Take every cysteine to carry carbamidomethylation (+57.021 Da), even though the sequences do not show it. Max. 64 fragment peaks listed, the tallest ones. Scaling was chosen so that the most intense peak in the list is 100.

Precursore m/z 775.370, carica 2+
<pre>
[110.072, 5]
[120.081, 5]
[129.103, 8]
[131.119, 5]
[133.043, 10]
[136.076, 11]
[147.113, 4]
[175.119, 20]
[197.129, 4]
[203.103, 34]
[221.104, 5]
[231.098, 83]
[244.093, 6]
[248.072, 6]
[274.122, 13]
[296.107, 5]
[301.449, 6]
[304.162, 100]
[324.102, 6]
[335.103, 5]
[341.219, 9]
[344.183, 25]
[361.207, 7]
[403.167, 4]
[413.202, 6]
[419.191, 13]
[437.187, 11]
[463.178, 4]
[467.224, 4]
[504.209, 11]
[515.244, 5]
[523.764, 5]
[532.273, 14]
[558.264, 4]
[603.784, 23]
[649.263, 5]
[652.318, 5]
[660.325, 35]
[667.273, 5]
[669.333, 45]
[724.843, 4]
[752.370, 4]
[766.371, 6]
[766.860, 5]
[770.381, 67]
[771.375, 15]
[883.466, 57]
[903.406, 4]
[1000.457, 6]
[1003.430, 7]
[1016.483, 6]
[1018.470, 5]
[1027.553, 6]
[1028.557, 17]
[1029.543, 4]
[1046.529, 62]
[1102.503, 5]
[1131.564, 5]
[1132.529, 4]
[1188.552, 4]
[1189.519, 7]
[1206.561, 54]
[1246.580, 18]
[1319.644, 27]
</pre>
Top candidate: TELCYLTHIDER
How sure: 99%
PTMs: only the fixed ones | Chemical formula: C66H104N18O23S | Intensity explained: 83% | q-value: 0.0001 | Source protein: Fibrillin-1 (fbn1, A0AC58HW06) | Location: 996-1007 | Residues whose order the peaks leave open: none
Identified fragments: imm H at 110.072 | imm C(cam) at 133.043 | imm Y at 136.076 | y1 at 175.119 | a2 at 203.103 | b2 at 231.098 | int LC at 274.122 | int CY-CO at 296.107 | y2 at 304.162 | int CY at 324.102 | b3 at 344.183 | int ELC at 403.167 | y3 at 419.191 | int LCY at 437.187 | int THID at 467.224 | b4 at 504.209 | y4-NH3 at 515.244 | y8^2 at 523.764 | y4 at 532.273 | y9^2 at 603.784 | b5-H2O at 649.263 | y10^2 at 660.325 | b5 at 667.273 | y5 at 669.333 | y11^2 at 724.843 | y6-H2O at 752.370 | precursor-H2O^2 at 766.371 | precursor-NH3^2 at 766.860 | y6 at 770.381 | y7 at 883.466 | b8-H2O at 1000.457 | b8 at 1018.470 | y8 at 1046.529 | y9-H2O at 1188.552 | y9 at 1206.561 | b10 at 1246.580 | y10 at 1319.644

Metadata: Origin (species): Danio rerio. Sample conditions: material: gastrointestinal tract. Protease for the digest: trypsin. MS2 spectra: HCD, acquired on Q Exactive HF.